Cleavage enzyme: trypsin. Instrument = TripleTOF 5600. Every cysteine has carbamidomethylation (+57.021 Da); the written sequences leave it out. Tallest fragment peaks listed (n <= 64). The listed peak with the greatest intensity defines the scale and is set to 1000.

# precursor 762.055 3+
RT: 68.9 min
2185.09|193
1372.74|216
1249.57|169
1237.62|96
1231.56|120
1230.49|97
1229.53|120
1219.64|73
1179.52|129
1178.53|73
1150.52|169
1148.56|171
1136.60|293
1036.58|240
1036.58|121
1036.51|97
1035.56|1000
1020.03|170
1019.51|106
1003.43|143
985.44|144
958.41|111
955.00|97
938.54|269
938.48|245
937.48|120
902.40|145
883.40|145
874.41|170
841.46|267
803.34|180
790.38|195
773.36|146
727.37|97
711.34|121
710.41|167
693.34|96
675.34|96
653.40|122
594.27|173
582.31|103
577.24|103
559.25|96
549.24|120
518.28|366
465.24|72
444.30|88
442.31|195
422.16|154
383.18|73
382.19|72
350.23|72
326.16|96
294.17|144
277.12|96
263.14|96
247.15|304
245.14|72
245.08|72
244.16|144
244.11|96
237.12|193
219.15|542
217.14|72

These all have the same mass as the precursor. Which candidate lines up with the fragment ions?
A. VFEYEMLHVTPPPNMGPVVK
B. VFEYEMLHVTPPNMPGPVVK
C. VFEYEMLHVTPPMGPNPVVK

Option C, VFEYEMLHVTPPMGPNPVVK. Count of matched b and y ions: 12 for A, 12 for B and 14 for C.

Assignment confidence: 99%
Peak identities: 219.15: a2, 247.15: b2, 277.12: internal FE, 326.16: internal PPM, 382.19: internal MLH, 383.18: internal PPMG, 442.31: y4, 518.28: y10++, 594.27: internal PPMGPN, 653.40: y6, 710.41: y7, 841.46: y8, 955.00: y17++, 1019.51: y18++, 1035.56: y10, 1136.60: y11, 1148.56: b9, 1231.56: b10-H2O, 1249.57: b10, 1372.74: y13, 2185.09: y19